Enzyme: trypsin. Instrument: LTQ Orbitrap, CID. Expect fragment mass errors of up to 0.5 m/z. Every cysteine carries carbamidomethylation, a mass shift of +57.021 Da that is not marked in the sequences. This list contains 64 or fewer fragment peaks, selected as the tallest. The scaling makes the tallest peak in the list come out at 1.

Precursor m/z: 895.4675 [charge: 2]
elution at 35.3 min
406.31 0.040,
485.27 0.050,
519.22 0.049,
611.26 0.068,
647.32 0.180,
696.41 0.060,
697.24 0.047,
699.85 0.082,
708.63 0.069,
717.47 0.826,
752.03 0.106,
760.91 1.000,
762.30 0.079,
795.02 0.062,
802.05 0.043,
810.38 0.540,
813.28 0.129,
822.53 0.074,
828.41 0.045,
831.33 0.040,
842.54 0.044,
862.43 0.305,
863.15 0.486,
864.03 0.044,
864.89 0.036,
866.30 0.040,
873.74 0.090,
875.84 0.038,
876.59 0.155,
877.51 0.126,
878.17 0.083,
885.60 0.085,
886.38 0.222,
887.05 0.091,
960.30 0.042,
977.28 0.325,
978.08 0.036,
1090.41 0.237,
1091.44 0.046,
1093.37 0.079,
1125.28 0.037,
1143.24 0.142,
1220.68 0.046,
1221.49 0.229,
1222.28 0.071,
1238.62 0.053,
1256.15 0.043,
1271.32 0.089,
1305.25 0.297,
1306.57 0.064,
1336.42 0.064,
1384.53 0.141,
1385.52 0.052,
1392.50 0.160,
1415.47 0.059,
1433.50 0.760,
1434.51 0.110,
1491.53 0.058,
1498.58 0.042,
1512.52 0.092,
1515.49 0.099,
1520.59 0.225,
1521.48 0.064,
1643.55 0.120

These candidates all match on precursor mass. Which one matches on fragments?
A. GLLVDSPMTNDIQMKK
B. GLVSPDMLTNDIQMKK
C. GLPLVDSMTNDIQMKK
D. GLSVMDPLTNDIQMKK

Select B (GLVSPDMLTNDIQMKK).

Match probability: 99%
Ion assignments:
760.91 → y13 2+
717.47 → y12 2+
1433.50 → y12
810.38 → y14 2+
977.28 → y8
1090.41 → y9
1221.49 → y10
1520.59 → y13
886.38 → parent-H2O 2+
647.32 → y5
876.59 → y7
1143.24 → b11
1384.53 → b13
813.28 → b8
1643.55 → b15
1434.51 → y12 isotope
1515.49 → b14
762.30 → y6
611.26 → y10 2+
1336.42 → y11
1521.48 → y13 isotope
1415.47 → y12-H2O
1238.62 → b12-H2O
1385.52 → b13 isotope
1091.44 → y9 isotope
960.30 → y8-NH3
1498.58 → b14-NH3
406.31 → y3
1125.28 → b11-H2O
978.08 → y8 isotope